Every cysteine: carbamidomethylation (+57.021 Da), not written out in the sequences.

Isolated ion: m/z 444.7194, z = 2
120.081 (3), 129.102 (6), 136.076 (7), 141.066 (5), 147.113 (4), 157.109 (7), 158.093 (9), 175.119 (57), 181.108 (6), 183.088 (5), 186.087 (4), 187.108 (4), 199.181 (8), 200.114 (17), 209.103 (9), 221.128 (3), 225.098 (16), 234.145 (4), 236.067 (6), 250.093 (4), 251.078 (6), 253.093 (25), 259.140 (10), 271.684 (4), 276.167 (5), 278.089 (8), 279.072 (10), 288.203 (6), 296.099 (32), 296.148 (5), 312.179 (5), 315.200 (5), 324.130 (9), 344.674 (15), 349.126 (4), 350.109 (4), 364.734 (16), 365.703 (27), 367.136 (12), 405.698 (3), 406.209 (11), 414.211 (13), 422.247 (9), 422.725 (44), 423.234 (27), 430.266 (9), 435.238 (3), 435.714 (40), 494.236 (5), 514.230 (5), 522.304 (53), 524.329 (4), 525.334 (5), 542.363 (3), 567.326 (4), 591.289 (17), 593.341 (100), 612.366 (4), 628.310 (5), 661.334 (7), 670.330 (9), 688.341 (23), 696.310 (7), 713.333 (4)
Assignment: (+43.01)-DHAVFTR - 99%
Modified residues: carbamylation on the N-terminus; Molecular formula: C38H57N13O12; Matched intensity: 53%; Cleavages seen: 6 of 6; From protein: DnaJ homolog subfamily A member 1 (DNAJA1, P31689); Residues: 247-253
Annotation:
593.34 → y5
175.12 → y1
522.30 → y4
435.71 → parent-H2O²⁺
296.10 → b2
423.23 → y3
365.70 → y6²⁺
367.14 → b3
406.21 → y3-NH3
259.14 → y2-NH3
158.09 → y1-NH3
209.10 → int(HA)
278.09 → b2-H2O
157.11 → y1-H2O
696.31 → b6-H2O
181.11 → int(HA-CO)
276.17 → y2
349.13 → b3-H2O
120.08 → imm(F)

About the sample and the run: The sample under study is from Homo sapiens. Sample details: clinical group: histologically normal; time: adult; material: CD4+ T cells; extract: basic reversed-phase peptide fractionation; method: basic reversed-phase fractionation, LTQ Orbitrap Elite; fraction: 22. Digestion was done with trypsin. Which fragmentation method? HCD.